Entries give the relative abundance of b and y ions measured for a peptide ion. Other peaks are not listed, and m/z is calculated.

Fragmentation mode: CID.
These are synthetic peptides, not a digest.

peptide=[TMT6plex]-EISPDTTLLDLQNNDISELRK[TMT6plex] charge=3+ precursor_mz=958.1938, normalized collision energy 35
- m=472.297 i=11 b2
- m=532.377 i=6 y2
- m=545.327 i=28 y7++
- m=602.348 i=11 y8++
- m=659.370 i=17 y9++
- m=872.456 i=6 b6
- m=893.997 i=22 y13++
- m=973.504 i=6 b7
- m=974.620 i=67 y6
- m=1201.142 i=100 y19++
- m=1249.153 i=44 b20++
- m=1257.684 i=83 y20++
- m=1317.732 i=72 y9
- m=1427.783 i=39 b11
- m=1445.791 i=33 y10
- m=1555.842 i=17 b12
- m=1558.875 i=39 y11
- m=1669.885 i=6 b13
- m=1673.902 i=39 y12
- m=1786.986 i=17 y13
- m=1898.954 i=67 b15
- m=1900.070 i=44 y14

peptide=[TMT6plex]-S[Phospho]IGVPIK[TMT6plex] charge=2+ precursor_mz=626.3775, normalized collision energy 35
- m=376.276 i=9 y1
- m=397.169 i=5 b1
- m=489.360 i=1 y2
- m=567.274 i=4 b3
- m=586.413 i=100 y3
- m=666.343 i=30 b4
- m=685.481 i=4 y4
- m=742.502 i=11 y5
- m=855.586 i=9 y6
- m=876.479 i=3 b6

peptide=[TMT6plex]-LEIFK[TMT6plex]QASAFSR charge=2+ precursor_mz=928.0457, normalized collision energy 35
- m=343.254 i=40 b1
- m=409.219 i=8 y3
- m=472.297 i=97 b2
- m=480.257 i=23 y4
- m=562.325 i=17 y8++
- m=567.289 i=17 y5
- m=585.381 i=43 b3
- m=609.387 i=19 b6++
- m=635.859 i=12 y9++
- m=638.326 i=41 y6
- m=644.905 i=32 b7++
- m=688.421 i=59 b8++
- m=692.401 i=100 y10++
- m=723.940 i=55 b9++
- m=732.449 i=40 b4
- m=756.922 i=38 y11++
- m=766.384 i=48 y7
- m=797.474 i=80 b10++
- m=840.990 i=73 b11++
- m=1089.707 i=43 b5
- m=1123.642 i=49 y8
- m=1217.766 i=31 b6
- m=1270.711 i=77 y9
- m=1288.803 i=20 b7
- m=1375.835 i=11 b8
- m=1383.795 i=63 y10
- m=1446.872 i=10 b9
- m=1512.837 i=42 y11
- m=1593.940 i=15 b10
- m=1680.973 i=46 b11

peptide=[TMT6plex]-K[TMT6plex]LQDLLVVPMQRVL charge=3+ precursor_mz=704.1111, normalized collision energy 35
- m=294.218 i=2 b1++
- m=350.760 i=3 b2++
- m=372.215 i=4 y6++
- m=414.789 i=5 b3++
- m=421.749 i=1 y7++
- m=471.284 i=5 y8++
- m=472.302 i=100 b4++
- m=515.330 i=4 y4
- m=528.845 i=32 b5++
- m=584.368 i=3 y10++
- m=585.387 i=62 b6++
- m=587.428 i=3 b1
- m=634.921 i=58 b7++
- m=646.370 i=5 y5
- m=684.455 i=50 b8++
- m=743.423 i=64 y6
- m=798.502 i=2 b10++
- m=828.571 i=1 b3
- m=842.492 i=25 y7
- m=862.531 i=2 b11++
- m=940.581 i=1 b12++
- m=941.560 i=28 y8
- m=943.598 i=5 b4
- m=1054.644 i=9 y9
- m=1056.682 i=3 b5
- m=1167.728 i=14 y10
- m=1169.766 i=5 b6
- m=1268.834 i=3 b7
- m=1282.755 i=1 y11
- m=1367.903 i=2 b8

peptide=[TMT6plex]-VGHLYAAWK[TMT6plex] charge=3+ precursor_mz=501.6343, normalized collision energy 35
- m=262.163 i=5 b3++
- m=281.681 i=3 y2++
- m=317.200 i=1 y3++
- m=318.705 i=29 b4++
- m=376.276 i=36 y1
- m=386.260 i=14 b2
- m=400.237 i=57 b5++
- m=434.250 i=5 y5++
- m=435.755 i=74 b6++
- m=471.274 i=100 b7++
- m=490.792 i=4 y6++
- m=523.319 i=17 b3
- m=562.355 i=56 y2
- m=564.314 i=23 b8++
- m=633.392 i=33 y3
- m=636.403 i=11 b4
- m=704.429 i=26 y4
- m=799.466 i=1 b5
- m=867.493 i=6 y5
- m=941.541 i=3 b7

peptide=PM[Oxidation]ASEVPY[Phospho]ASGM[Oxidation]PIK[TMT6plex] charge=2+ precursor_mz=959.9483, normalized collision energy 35
- m=316.133 i=5 b3
- m=376.276 i=12 y1
- m=403.165 i=4 b4
- m=489.360 i=2 y2
- m=532.207 i=10 b5
- m=586.413 i=23 y3
- m=596.288 i=3 y8++
- m=631.276 i=35 b6
- m=644.814 i=7 y9++
- m=728.328 i=2 b7
- m=733.448 i=2 y4
- m=758.870 i=2 y11++
- m=790.469 i=6 y5
- m=802.386 i=3 y12++
- m=837.904 i=2 y13++
- m=877.501 i=10 y6
- m=911.422 i=43 y14++
- m=948.539 i=4 y7
- m=1042.395 i=10 b9
- m=1129.427 i=9 b10
- m=1186.449 i=1 b11
- m=1191.568 i=10 y8
- m=1288.621 i=100 y9
- m=1333.484 i=6 b12
- m=1387.689 i=11 y10
- m=1430.537 i=1 b13
- m=1516.732 i=2 y11
- m=1543.621 i=5 b14
- m=1603.764 i=2 y12
- m=1674.801 i=3 y13

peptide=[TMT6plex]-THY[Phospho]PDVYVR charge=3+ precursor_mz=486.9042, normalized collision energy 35
- m=175.119 i=7 y1
- m=234.642 i=12 b2++
- m=274.187 i=6 y2
- m=331.218 i=3 b1
- m=356.157 i=100 b3++
- m=374.703 i=74 y6++
- m=404.683 i=2 b4++
- m=437.251 i=22 y3
- m=462.197 i=37 b5++
- m=468.277 i=67 b2
- m=511.731 i=8 b6++
- m=536.319 i=36 y4
- m=593.263 i=17 b7++
- m=642.797 i=6 b8++
- m=651.346 i=15 y5
- m=711.306 i=25 b3
- m=748.399 i=58 y6
- m=991.428 i=2 y7

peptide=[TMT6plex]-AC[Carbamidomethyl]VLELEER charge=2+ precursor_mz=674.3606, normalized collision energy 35
- m=273.648 i=4 y4++
- m=301.207 i=9 b1
- m=304.162 i=57 y2
- m=433.204 i=6 y3
- m=461.238 i=15 b2
- m=546.288 i=43 y4
- m=560.306 i=33 b3
- m=788.415 i=14 y6
- m=802.433 i=82 b5
- m=887.483 i=12 y7
- m=915.517 i=34 b6
- m=1044.560 i=100 b7
- m=1047.514 i=23 y8
- m=1173.602 i=31 b8

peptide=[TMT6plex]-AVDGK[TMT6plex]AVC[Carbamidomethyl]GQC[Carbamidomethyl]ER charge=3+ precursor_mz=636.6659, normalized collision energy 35
- m=301.207 i=6 b1
- m=304.162 i=1 y2
- m=400.276 i=4 b2
- m=464.192 i=1 y3
- m=465.295 i=6 b5++
- m=500.813 i=13 b6++
- m=515.303 i=67 b3
- m=550.347 i=24 b7++
- m=572.324 i=3 b4
- m=592.251 i=3 y4
- m=630.363 i=9 b8++
- m=649.272 i=3 y5
- m=658.873 i=3 b9++
- m=668.837 i=2 y9++
- m=697.348 i=100 y10++
- m=722.903 i=15 b10++
- m=754.861 i=10 y11++
- m=802.918 i=7 b11++
- m=804.395 i=8 y12++
- m=809.303 i=7 y6
- m=867.439 i=38 b12++
- m=908.371 i=4 y7
- m=979.408 i=4 y8
- m=1099.688 i=1 b7

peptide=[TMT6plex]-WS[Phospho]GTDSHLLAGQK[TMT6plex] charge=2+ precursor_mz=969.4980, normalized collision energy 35
- m=376.276 i=24 y1
- m=416.250 i=14 b1
- m=429.784 i=1 y6++
- m=498.314 i=2 y7++
- m=504.334 i=4 y2
- m=541.830 i=2 y8++
- m=561.356 i=26 y3
- m=583.248 i=8 b2
- m=599.343 i=2 y9++
- m=632.393 i=31 y4
- m=640.269 i=2 b3
- m=678.378 i=5 y11++
- m=689.324 i=2 b10++
- m=717.834 i=2 b11++
- m=741.317 i=6 b4
- m=745.477 i=32 y5
- m=761.877 i=3 y12++
- m=781.864 i=27 b12++
- m=856.344 i=49 b5
- m=858.561 i=22 y6
- m=943.376 i=4 b6
- m=995.620 i=10 y7
- m=1080.435 i=4 b7
- m=1082.652 i=100 y8
- m=1193.519 i=11 b8
- m=1197.679 i=10 y9
- m=1298.727 i=5 y10
- m=1306.603 i=11 b9
- m=1355.748 i=39 y11
- m=1377.640 i=9 b10
- m=1434.662 i=3 b11
- m=1522.746 i=3 y12
- m=1562.720 i=9 b12

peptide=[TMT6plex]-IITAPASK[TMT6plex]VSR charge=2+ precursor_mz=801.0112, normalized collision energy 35
- m=262.151 i=1 y2
- m=343.254 i=56 b1
- m=456.338 i=41 b2
- m=487.303 i=5 y7++
- m=522.822 i=2 y8++
- m=557.386 i=42 b3
- m=573.346 i=5 y9++
- m=620.905 i=4 b8++
- m=628.423 i=57 b4
- m=629.888 i=10 y10++
- m=670.439 i=9 b9++
- m=713.955 i=25 b10++
- m=718.477 i=4 y4
- m=725.476 i=4 b5
- m=805.509 i=2 y5
- m=876.546 i=1 y6
- m=973.599 i=100 y7
- m=1044.636 i=32 y8
- m=1145.684 i=75 y9
- m=1240.803 i=2 b8
- m=1258.768 i=81 y10
- m=1339.871 i=2 b9
- m=1426.903 i=10 b10

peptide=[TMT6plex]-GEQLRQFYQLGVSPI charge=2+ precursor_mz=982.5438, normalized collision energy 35
- m=316.187 i=2 y3
- m=416.234 i=3 b2
- m=544.293 i=3 b3
- m=585.361 i=1 y6
- m=626.338 i=3 b8++
- m=654.359 i=1 y11++
- m=657.377 i=2 b4
- m=690.367 i=27 b9++
- m=746.909 i=22 b10++
- m=774.930 i=53 y13++
- m=813.478 i=3 b5
- m=824.954 i=77 b12++
- m=868.470 i=100 b13++
- m=916.996 i=5 b14++
- m=941.537 i=2 b6
- m=1088.605 i=4 b7
- m=1251.668 i=7 b8
- m=1307.711 i=2 y11
- m=1379.727 i=7 b9
- m=1420.795 i=1 y12
- m=1492.811 i=5 b10
- m=1548.853 i=2 y13
- m=1549.832 i=4 b11
- m=1648.901 i=9 b12
- m=1735.933 i=7 b13

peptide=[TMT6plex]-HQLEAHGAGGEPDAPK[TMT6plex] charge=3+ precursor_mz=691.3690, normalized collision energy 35
- m=367.229 i=1 b1
- m=376.276 i=6 y1
- m=378.726 i=3 y5++
- m=404.729 i=1 b5++
- m=473.328 i=21 y2
- m=495.288 i=2 b2
- m=501.770 i=12 b7++
- m=537.288 i=11 b8++
- m=544.366 i=21 y3
- m=564.298 i=2 y10++
- m=565.799 i=10 b9++
- m=594.310 i=8 b10++
- m=608.372 i=2 b3
- m=632.828 i=3 y11++
- m=659.393 i=100 y4
- m=668.346 i=6 y12++
- m=707.357 i=2 b12++
- m=737.414 i=10 b4
- m=756.445 i=49 y5
- m=764.871 i=21 b13++
- m=800.389 i=10 b14++
- m=808.451 i=10 b5
- m=885.488 i=1 y6
- m=942.509 i=3 y7
- m=945.510 i=7 b6
- m=999.531 i=6 y8
- m=1070.568 i=2 y9
- m=1127.589 i=4 y10
- m=1316.654 i=2 b11